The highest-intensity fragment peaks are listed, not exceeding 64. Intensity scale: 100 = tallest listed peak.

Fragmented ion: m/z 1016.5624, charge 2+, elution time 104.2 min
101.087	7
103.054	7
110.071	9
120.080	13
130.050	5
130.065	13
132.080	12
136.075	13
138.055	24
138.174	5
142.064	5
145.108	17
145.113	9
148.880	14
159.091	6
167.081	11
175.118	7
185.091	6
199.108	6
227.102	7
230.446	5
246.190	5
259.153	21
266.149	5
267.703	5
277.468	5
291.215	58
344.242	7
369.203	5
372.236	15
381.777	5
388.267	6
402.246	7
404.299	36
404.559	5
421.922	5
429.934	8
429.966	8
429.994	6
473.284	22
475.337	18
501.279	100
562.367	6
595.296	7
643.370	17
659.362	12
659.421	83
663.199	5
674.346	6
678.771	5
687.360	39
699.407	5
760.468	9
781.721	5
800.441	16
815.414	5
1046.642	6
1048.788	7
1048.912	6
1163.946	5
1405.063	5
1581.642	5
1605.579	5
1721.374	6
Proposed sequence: [+144.1021]-NLEWIAGGTWTPSALK[+144.1021]
Conf.: 99%
Modifications: an iTRAQ 4-plex tag on the N-terminus and an iTRAQ 4-plex tag on K16
Calculated mass: 2031.1033 Da
Precursor error: +3.4 ppm
Explained intensity: 60%
Bond coverage: 11 of 15
From protein: Collagen alpha-2(VI) chain (COL6A2, P12110)
Species: Homo sapiens
Neutral mass: 2031.110 Da
Fragment ions:
101.087	7 <n/a>
103.054	7 <n/a>
110.071	9 <n/a>
120.080	13 <n/a>
130.050	5 <n/a>
130.065	13 <n/a>
132.080	12 <n/a>
136.075	13 <n/a>
138.055	24 <n/a>
138.174	5 <n/a>
142.064	5 <n/a>
145.108	17 <cleaved tag>
145.113	9 <n/a>
148.880	14 <n/a>
159.091	6 <W immonium>
167.081	11 <internal-PS-H2O>
175.118	7 <n/a>
185.091	6 <internal-PS>
199.108	6 <internal-TP>
227.102	7 <n/a>
230.446	5 <n/a>
246.190	5 <n/a>
259.153	21 <b1>
266.149	5 <n/a>
267.703	5 <n/a>
277.468	5 <n/a>
291.215	58 <y1>
344.242	7 <a2>
369.203	5 <n/a>
372.236	15 <b2>
381.777	5 <n/a>
388.267	6 <n/a>
402.246	7 <n/a>
404.299	36 <y2>
404.559	5 <n/a>
421.922	5 <n/a>
429.934	8 <n/a>
429.966	8 <n/a>
429.994	6 <n/a>
473.284	22 <a3>
475.337	18 <y3>
501.279	100 <b3>
562.367	6 <y4>
595.296	7 <n/a>
643.370	17 <n/a>
659.362	12 <a4>
659.421	83 <y5>
663.199	5 <n/a>
674.346	6 <n/a>
678.771	5 <n/a>
687.360	39 <b4>
699.407	5 <n/a>
760.468	9 <y6>
781.721	5 <n/a>
800.441	16 <b5>
815.414	5 <n/a>
1046.642	6 <n/a>
1048.788	7 <n/a>
1048.912	6 <n/a>
1163.946	5 <n/a>
1405.063	5 <n/a>
1581.642	5 <n/a>
1605.579	5 <n/a>
1721.374	6 <n/a>

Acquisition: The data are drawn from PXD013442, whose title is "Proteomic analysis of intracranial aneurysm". This sample is of Homo sapiens origin. The study examines the proteomic basis of intracranial aneurysm formation, rupture and subsequent cerebral vasospasm. Pooled brain vessel tissue and serum from three patient subgroups with intracranial aneurysm and a control group without cerebrovascular disorder were compared by iTRAQ labelling, with each run holding all four groups. Proteins were proteolysed with trypsin. Mass spectrometer LTQ Orbitrap, fragmentation HCD.